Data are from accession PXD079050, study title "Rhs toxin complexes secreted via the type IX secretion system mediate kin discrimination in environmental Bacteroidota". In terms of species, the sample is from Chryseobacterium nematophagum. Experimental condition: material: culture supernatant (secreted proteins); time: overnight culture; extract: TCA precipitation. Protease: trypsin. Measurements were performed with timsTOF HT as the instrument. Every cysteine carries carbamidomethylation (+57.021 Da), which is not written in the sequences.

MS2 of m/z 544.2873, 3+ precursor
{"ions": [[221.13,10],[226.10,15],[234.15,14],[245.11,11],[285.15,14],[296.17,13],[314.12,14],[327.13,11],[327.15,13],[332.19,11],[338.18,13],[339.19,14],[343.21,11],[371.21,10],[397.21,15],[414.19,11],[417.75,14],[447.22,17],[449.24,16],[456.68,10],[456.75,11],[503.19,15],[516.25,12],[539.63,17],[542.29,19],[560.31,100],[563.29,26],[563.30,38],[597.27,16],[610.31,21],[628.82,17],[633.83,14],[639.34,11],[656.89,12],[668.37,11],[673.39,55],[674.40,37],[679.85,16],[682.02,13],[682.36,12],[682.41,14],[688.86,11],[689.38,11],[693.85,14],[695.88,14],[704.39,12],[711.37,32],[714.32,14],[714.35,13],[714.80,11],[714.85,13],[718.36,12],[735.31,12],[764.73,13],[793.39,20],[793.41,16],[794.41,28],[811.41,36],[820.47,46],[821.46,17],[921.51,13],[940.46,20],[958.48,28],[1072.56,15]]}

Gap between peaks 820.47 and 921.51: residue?
The observed gap, 101.04, agrees with the residue mass of threonine (T), 101.05.

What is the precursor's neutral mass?
In daltons, 1629.840, from (m/z − 1.00728) × 3.

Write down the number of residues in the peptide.
Number of residues: 15.

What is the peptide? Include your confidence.
SHIPGAFTFILDANK 90%

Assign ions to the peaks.
* 447.22 = y4
* 560.31 = y5
* 673.39 = y6
* 820.47 = y7
* 921.51 = y8
* 338.18 = b3
* 563.30 = b6
* 811.41 = b8
* 958.48 = b9
* 542.29 = y5-H2O
* 793.39 = b8-H2O
* 397.21 = b8-H2O²⁺
* 940.46 = b9-H2O

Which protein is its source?
Threonylcarbamoyl-AMP synthase (D1631_12035, A0A3M7TIX2), residues 93 to 107; it is shared, with other genes numbering 1.